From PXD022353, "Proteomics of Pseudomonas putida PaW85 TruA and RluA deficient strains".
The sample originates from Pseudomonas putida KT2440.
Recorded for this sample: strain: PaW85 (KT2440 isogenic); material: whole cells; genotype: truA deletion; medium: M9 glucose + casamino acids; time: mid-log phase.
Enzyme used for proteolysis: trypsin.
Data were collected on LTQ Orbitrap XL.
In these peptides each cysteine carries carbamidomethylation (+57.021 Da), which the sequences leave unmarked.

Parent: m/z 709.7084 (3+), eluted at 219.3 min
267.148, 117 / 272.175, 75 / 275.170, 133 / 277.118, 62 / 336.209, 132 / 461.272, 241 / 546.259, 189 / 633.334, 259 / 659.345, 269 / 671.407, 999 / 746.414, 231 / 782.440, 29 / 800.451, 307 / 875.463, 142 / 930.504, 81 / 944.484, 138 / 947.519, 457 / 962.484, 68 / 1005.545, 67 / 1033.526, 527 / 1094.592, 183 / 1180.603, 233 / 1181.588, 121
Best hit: TRDLFLESAFFEPISVAGK
Chance of being right: 50%
Alternatives: TRDIFLESAFFEPISVAGK 50%
The sequence fits with Ile and with Leu.
Neutral mass: 2126.103 Da
What each peak is (top candidate):
671.407: y7
1033.526: b9
947.519: y9
800.451: y8
633.334: b5
461.272: y5
1180.603: b10
746.414: b6
1094.592: y10
875.463: b7
944.484: b8-18
275.170: y3
336.209: y7(2+)
930.504: y9-17
962.484: b8
277.118: int. FE
782.440: y8-18